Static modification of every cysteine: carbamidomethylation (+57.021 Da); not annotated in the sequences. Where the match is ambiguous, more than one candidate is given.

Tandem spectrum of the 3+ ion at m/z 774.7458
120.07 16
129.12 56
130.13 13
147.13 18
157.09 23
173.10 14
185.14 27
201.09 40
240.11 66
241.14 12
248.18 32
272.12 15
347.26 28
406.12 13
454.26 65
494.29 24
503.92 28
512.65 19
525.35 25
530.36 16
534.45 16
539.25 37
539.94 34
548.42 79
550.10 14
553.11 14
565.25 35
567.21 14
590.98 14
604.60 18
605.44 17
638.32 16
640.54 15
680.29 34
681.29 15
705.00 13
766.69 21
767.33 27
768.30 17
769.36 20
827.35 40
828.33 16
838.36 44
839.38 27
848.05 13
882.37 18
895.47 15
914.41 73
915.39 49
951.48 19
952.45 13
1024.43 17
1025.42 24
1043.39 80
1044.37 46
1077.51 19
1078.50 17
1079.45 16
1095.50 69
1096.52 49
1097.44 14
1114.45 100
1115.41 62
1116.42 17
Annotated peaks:
147.13,y1
248.18,y2
494.29,y4
565.25,y5
680.29,y6
827.35,y7
914.41,y8
1043.39,y9
1114.45,y10
895.47,b8
512.65,b9(2+)
1095.50,b10
548.42,b10(2+)
640.54,b12(2+)
705.00,b13(2+)
129.12,y1-H2O
1025.42,y9-H2O
240.11,b2-H2O
1077.51,b10-H2O
539.25,b10-H2O(2+)
347.26,y3 or b6-H2O(2+)
120.07,imm(F)
681.29,y6 isotope
828.33,y7 isotope
915.39,y8 isotope
1044.37,y9 isotope
1096.52,b10 isotope
1115.41,y10 isotope
Possible peptides:
1. EKPKVELAEAIAESFDAFVTK (firm, 99%)
PTMs: none
Monoisotopic mass: 2321.2155 Da
Error: +0.0 ppm
Intensity explained: 60%
Bond coverage: 12 of 20
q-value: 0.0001
Protein: Integrator complex subunit 3 (IntS3, Q7PLS8)
Protein positions: 576-596
Protein's organism: Drosophila melanogaster
Observed mass: 2321.216 Da
Order not shown by the fragments: E1-A8, F18-V19

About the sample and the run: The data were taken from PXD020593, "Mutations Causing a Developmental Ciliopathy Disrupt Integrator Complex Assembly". The study covers Drosophila melanogaster and Homo sapiens. Sample details: strain: S2. Cleavage enzyme: trypsin. MS instrument: Orbitrap Fusion. Low-resolution MS/MS; allow 0.5 m/z on fragment masses.